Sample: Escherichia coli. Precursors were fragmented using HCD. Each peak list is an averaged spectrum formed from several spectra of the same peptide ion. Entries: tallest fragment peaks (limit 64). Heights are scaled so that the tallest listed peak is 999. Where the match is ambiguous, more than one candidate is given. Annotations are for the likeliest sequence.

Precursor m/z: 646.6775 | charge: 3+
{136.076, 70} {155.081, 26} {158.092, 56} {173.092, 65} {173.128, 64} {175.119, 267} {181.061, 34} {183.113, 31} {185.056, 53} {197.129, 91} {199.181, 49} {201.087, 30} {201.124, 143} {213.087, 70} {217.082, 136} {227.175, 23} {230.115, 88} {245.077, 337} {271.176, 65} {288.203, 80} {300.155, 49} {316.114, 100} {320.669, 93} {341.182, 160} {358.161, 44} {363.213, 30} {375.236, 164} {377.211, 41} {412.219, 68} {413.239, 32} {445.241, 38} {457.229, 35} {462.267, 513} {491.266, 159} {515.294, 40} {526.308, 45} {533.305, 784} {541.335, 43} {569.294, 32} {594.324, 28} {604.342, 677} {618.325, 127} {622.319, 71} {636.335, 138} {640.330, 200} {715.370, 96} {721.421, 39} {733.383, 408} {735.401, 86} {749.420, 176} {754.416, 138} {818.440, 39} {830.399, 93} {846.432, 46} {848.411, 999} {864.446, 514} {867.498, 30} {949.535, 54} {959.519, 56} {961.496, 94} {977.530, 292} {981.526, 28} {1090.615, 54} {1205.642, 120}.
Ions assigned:
158.092 → y(1)-17
173.092 → EA-28 internal
173.128 → SI-28 internal
175.119 → y(1)
183.113 → SI-18 internal
197.129 → a(2)
199.181 → LI-28 internal
201.087 → EA internal
201.124 → SI internal
213.087 → PD internal
217.082 → DE-28 internal
227.175 → LI internal
230.115 → AAS internal
245.077 → DE internal
271.176 → y(2)-17
288.203 → y(2)
300.155 → AID internal
316.114 → DEA internal
341.182 → PDK internal
358.161 → IDE internal
375.236 → y(3)
412.219 → PDKA internal
413.239 → AIDL internal
445.241 → y(4)-17
457.229 → DLID internal
462.267 → y(4)
515.294 → y(5)-18
533.305 → y(5)
594.324 → b(11)-18^2
604.342 → y(6)
618.325 → b(6)-18
636.335 → b(6)
640.330 → PDKAID internal
715.370 → y(7)-18
721.421 → a(7)
733.383 → y(7)
749.420 → b(7)
830.399 → y(8)-18
846.432 → b(8)-18
848.411 → y(8)
864.446 → b(8)
949.535 → a(9)
959.519 → b(9)-18
961.496 → y(9)
977.530 → b(9)
1090.615 → b(10)
1205.642 → b(11)
Candidates: {"Q[-17.0265]LPDKAIDLIDEAASSIR": "99%"}
Calculated mass: 1937.0106 Da | Matched intensity: 88% | Protein match: Chaperone protein ClpB (clpB, P63284) | Protein positions: 385-402 | Taxon: Escherichia coli | Order not fixed by the main ion series: Q1-A6